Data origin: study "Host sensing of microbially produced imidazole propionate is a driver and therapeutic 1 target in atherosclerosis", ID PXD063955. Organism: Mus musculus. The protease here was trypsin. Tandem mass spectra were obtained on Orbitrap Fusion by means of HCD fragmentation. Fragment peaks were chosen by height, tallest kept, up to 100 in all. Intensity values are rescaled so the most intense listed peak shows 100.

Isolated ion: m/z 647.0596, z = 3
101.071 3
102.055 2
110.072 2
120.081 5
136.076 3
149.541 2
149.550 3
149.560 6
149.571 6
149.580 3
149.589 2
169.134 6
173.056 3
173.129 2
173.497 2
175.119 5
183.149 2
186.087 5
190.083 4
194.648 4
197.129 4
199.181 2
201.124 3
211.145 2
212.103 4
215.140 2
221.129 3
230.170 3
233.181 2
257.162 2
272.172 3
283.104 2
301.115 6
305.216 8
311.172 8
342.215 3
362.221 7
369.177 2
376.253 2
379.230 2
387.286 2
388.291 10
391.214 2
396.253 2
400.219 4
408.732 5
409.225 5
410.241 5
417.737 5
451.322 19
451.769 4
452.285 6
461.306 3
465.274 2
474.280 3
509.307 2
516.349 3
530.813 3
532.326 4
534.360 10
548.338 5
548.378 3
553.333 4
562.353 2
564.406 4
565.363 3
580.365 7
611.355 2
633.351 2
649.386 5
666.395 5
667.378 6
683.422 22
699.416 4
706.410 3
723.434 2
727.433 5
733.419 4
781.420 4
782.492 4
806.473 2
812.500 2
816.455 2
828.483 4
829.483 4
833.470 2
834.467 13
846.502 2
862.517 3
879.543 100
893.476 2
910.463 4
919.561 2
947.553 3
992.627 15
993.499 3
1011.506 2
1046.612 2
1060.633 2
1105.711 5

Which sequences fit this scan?
TK(+304.21)DGQILPVPNVVVR
Confidence: almost certain
Lower-ranked matches: none found

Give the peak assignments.
y1 175.12, y6 683.42, y6++ 342.22, y7 782.49, y8 879.54, y9 992.63, y10 1105.71, y14++ 919.56, b2 534.36, b3 649.39, b4 706.41, b5 834.47, b5++ 417.74, b6 947.55, b6++ 474.28, b7 1060.63, y2-NH3 257.16, y6-NH3 666.40, y8-NH3 862.52, b2-H2O 516.35, b5-H2O 816.46, b5-H2O++ 408.73, b5-NH3++ 409.23, b6-H2O++ 465.27, a5 806.47, PV-CO internal 169.13, DG internal 173.06, LP-CO internal 183.15, GQ internal 186.09, PV internal 197.13, LP internal 211.15, PN internal 212.10, DGQ internal 301.12, VPN internal 311.17, VPNV internal 410.24, QILP internal 452.29, PNVVV internal 509.31, K(+304.21)D internal 548.34, K(+304.21)DGQ internal 733.42, Q immonium 101.07, intact tag 305.22

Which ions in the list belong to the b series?
b2, b3, b4, b5, b6 and b7.

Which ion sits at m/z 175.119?
The ion at m/z 175.119 is y1, corresponding to the last residue (R), charge 1+.